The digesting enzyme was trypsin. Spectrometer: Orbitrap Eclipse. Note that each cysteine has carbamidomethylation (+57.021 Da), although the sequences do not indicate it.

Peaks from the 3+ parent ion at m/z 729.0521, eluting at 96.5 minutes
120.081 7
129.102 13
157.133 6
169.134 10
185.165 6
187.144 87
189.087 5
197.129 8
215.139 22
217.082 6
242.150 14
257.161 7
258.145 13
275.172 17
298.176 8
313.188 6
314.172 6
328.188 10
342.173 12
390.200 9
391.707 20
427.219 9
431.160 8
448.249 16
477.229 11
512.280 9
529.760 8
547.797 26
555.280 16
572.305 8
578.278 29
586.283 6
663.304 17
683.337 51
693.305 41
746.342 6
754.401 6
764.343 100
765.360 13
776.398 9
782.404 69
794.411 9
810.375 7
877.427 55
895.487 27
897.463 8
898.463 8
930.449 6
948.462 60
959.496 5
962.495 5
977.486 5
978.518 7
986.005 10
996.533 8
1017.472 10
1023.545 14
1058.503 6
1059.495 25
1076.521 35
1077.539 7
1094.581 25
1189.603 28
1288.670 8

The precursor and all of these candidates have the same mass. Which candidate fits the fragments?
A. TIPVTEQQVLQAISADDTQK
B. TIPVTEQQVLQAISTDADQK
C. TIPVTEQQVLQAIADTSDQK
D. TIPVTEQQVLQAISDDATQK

Answer: C
In terms of matched b and y ions, the counts are 11 for A, 12 for B, 15 for C and 11 for D.

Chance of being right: 99%
Peak assignments: 129.102 is y(1)-H2O | 187.144 is a(2) | 189.087 is internal TS | 197.129 is b(2)-H2O | 215.139 is b(2) | 217.082 is internal DT | 242.150 is internal LQ | 257.161 is y(2)-H2O | 258.145 is y(2)-NH3 | 275.172 is y(2) | 298.176 is internal PVT | 313.188 is internal LQA | 390.200 is y(3) | 427.219 is internal PVTE | 477.229 is y(4) | 529.760 is y(10)-H2O^2+ | 555.280 is internal PVTEQ | 578.278 is y(5) | 683.337 is internal PVTEQQ | 693.305 is y(6) | 764.343 is y(7) | 877.427 is y(8) | 897.463 is b(8) | 898.463 is b(8) isotope | 930.449 is y(9)-H2O | 948.462 is y(9) | 977.486 is y(18)-NH3^2+ | 978.518 is b(9)-H2O | 986.005 is y(18)^2+ | 996.533 is b(9) | 1058.503 is y(10)-H2O | 1059.495 is y(10)-NH3 | 1076.521 is y(10) | 1189.603 is y(11) | 1288.670 is y(12)